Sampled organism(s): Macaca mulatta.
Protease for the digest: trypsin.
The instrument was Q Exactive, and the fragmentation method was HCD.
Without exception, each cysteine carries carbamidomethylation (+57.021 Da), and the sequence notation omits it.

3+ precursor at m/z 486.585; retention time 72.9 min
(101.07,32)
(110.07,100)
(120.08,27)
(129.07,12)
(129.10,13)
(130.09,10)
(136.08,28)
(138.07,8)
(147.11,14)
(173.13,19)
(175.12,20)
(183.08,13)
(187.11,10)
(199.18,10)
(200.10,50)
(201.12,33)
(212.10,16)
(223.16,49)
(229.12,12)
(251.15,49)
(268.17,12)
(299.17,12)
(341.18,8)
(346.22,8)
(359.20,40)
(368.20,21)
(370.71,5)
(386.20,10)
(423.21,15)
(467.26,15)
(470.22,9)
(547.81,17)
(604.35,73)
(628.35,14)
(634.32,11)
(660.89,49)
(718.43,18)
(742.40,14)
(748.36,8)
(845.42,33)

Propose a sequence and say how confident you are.
AQVSVQPNFQPDK, probability 99%

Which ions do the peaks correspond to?
147.11 y1, 359.20 y3, 634.32 y5, 748.36 y6, 845.42 y7, 423.21 y7^2, 200.10 b2, 299.17 b3, 386.20 b4, 129.10 y1-18, 130.09 y1-17, 341.18 y3-18, 470.22 y4-17, 183.08 b2-17, 368.20 b4-18, 467.26 b5-18, 101.07 immonium Q, 120.08 immonium F

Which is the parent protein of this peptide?
Prostaglandin-H2 D-isomerase (EGK_07166, G7NEV6), residues 26 to 38; the same sequence is also encoded elsewhere (other genes: 1).

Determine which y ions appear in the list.
y1, y3, y5, y6 and y7.